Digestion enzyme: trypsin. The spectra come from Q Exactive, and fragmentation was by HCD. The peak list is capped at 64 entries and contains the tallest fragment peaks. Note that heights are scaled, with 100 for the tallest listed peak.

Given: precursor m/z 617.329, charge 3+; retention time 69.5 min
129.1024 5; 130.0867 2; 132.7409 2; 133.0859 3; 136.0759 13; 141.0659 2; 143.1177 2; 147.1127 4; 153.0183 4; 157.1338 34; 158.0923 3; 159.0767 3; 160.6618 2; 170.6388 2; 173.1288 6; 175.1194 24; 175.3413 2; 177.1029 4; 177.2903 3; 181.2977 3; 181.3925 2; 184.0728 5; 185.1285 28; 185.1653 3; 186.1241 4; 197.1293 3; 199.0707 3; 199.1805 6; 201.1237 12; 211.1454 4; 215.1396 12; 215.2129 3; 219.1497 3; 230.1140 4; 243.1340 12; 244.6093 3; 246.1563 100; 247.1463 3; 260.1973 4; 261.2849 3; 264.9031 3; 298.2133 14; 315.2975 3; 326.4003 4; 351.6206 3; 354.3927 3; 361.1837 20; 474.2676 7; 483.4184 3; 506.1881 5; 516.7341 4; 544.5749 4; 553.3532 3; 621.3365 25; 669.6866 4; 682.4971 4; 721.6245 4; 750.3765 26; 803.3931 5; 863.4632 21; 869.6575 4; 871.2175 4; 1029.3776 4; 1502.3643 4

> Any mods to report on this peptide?
No modification to report.

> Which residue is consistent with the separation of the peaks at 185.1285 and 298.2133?
Gap: 113.0848 | Match: leucine or isoleucine (L/I) | Residue mass: 113.0841

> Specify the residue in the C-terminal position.
Arginine, i.e. R.

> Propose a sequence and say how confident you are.
ALLAGFDDAIIEFIDAR
How sure: 99%

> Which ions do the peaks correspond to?
175.1194 = y1, 246.1563 = y2, 361.1837 = y3, 474.2676 = y4, 621.3365 = y5, 750.3765 = y6, 863.4632 = y7, 185.1285 = b2, 298.2133 = b3, 803.3931 = b8, 158.0923 = y1-NH3, 157.1338 = a2, 215.1396 = IE-CO internal, 243.1340 = IE internal